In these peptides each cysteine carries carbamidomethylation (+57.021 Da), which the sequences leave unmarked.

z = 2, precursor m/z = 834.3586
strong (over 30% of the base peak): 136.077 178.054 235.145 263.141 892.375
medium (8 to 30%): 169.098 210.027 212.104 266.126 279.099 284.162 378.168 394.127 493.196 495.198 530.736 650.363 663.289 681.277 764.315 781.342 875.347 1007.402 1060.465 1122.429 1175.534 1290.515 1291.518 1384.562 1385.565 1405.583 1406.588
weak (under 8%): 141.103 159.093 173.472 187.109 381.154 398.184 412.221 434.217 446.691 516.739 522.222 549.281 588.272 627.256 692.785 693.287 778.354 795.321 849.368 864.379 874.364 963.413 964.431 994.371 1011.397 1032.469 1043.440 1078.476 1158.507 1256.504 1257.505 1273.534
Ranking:
1. VYDDPNWNDHQPAP: very strong
PTMs: none; Molecular formula: C74H98N20O25; Theoretical neutral mass: 1666.7012 Da; Share of listed intensity explained: 68%; Backbone bonds with an ion: 10 of 13; Source protein: Hydrazine synthase subunit alpha (kuste2861, Q1Q0T2); Protein's organism: Kuenenia stuttgartiensis; Observed mass: 1666.703 Da; Specificity: one end was not made by the enzyme; Order taken from the database: V1-Y2, N8-D9, A13-P14
Peak identities: 187.109 y2 | 284.162 y3 | 412.221 y4 | 549.281 y5 | 778.354 y7 | 964.431 y8 | 1078.476 y9 | 1175.534 y10 | 588.272 y10++ | 1405.583 y12 | 263.141 b2 | 378.168 b3 | 493.196 b4 | 1256.504 b10 | 1384.562 b11 | 692.785 b11++ | 169.098 y2-H2O | 1060.465 y9-H2O | 530.736 y9-H2O++ | 1158.507 y10-NH3 | 1273.534 y11-NH3 | 235.145 a2 | 212.104 int PN | 266.126 int HQ | 279.099 int YD | 381.154 int DHQ | 394.127 int YDD | 398.184 int PNW | 434.217 int HQPA | 495.198 int NDHQ | 627.256 int PNWND | 764.315 int PNWNDH | 136.077 imm Y | 159.093 imm W | 693.287 b11++ iso1 | 1257.505 b10 iso1 | 1385.565 b11 iso1 | 1406.588 y12 iso1

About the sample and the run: Sample organism: Candidatus Kuenenia stuttgartensis. Conditions of this sample: run type: fraction series; strain: CSTR1; material: cell extract; extract: size exclusion fraction F17 (0.5 mL); fraction: F17. Proteolysis was carried out with trypsin. The instrument was Orbitrap Fusion, and the fragmentation method was HCD.